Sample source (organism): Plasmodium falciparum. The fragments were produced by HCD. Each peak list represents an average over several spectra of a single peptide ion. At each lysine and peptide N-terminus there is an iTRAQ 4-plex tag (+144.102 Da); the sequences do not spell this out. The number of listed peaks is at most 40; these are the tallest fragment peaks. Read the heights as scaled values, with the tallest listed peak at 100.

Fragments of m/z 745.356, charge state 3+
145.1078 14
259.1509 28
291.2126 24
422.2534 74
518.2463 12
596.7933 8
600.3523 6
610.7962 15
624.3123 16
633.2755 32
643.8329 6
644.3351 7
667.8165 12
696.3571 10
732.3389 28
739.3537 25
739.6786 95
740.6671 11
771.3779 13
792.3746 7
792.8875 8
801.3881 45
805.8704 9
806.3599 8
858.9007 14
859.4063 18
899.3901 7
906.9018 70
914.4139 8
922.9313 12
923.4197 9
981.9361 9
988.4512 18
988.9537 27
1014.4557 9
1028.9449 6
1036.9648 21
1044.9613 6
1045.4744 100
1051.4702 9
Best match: NMQDNSNKNEFSDMK
Estimated probability: 0.99
Other contenders: none in contention
PTMs: only the fixed ones
Molecular formula: C83[13C]9H148N25[15N]3O32S2
Monoisotopic mass: 2233.0469 Da
Annotated peaks:
145.1078 14 whole tag
259.1509 28 b1
291.2126 24 y1
422.2534 74 y2
518.2463 12 b3
596.7933 8 unassigned
600.3523 6 unassigned
610.7962 15 b8++
624.3123 16 y4
633.2755 32 b4
643.8329 6 y8++
644.3351 7 y8++ isotope
667.8165 12 b9++
696.3571 10 unassigned
732.3389 28 b10++
739.3537 25 precursor-H2O+++
739.6786 95 precursor-NH3+++
740.6671 11 unassigned
771.3779 13 y5
792.3746 7 unassigned
792.8875 8 unassigned
801.3881 45 y11++
805.8704 9 b11++
806.3599 8 b11++ isotope
858.9007 14 y12++
859.4063 18 y12++ isotope
899.3901 7 unassigned
906.9018 70 b13++
914.4139 8 y13-NH3++
922.9313 12 y13++
923.4197 9 y13++ isotope
981.9361 9 unassigned
988.4512 18 y14++
988.9537 27 y14++ isotope
1014.4557 9 y7
1028.9449 6 unassigned
1036.9648 21 unassigned
1044.9613 6 unassigned
1045.4744 100 unassigned
1051.4702 9 unassigned